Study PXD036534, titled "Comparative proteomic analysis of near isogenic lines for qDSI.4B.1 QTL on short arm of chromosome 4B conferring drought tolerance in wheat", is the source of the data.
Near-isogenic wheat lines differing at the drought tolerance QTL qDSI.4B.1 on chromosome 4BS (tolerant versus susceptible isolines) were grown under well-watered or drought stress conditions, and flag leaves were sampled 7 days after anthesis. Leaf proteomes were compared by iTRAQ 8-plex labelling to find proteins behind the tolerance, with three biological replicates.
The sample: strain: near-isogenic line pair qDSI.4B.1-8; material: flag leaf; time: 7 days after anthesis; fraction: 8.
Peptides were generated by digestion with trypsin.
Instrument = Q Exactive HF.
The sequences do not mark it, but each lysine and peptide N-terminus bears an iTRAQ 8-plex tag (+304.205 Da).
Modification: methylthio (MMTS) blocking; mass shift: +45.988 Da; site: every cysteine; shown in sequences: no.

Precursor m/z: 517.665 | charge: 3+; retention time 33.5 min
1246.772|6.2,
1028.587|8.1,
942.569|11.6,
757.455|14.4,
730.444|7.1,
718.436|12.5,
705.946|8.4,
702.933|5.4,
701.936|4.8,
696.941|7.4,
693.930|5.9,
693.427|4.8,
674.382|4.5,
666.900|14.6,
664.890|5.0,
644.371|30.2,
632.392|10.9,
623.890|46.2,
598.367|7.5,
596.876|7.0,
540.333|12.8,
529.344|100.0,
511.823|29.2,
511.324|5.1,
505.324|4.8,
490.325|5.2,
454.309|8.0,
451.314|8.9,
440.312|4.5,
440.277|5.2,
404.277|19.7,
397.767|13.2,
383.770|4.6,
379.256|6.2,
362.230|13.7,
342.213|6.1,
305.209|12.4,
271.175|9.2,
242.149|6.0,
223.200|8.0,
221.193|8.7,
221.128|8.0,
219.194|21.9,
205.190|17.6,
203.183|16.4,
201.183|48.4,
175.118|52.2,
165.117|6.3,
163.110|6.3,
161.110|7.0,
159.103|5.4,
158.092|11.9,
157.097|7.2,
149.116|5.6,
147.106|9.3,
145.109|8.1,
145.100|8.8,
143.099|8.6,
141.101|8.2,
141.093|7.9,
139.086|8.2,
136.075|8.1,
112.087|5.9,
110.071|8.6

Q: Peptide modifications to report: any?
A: Yes, this peptide has deamidation on N4.

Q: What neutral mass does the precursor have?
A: The expression (m/z − 1.00728) × 3 evaluates to 1549.973 Da.

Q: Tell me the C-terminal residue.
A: The residue is arginine (R).

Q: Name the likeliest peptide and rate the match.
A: GKLN[Deamidated]GIALR (confidence 99%)

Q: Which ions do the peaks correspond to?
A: Imm-R-NH3 112.087, y1-NH3 158.092, y1 175.118, GIA internal 242.149, y2-NH3 271.175, intact tag 305.209, y3-NH3 342.213, b1 362.230, b2²⁺ 397.767, b3²⁺ 454.309, b4²⁺ 511.823, y5 529.344, b5²⁺ 540.333, b6²⁺ 596.876, b7-NH3²⁺ 623.890, b7²⁺ 632.392, y6 644.371, KLN[Deamidated]G internal 718.436, y7 757.455, b7-NH3 1246.772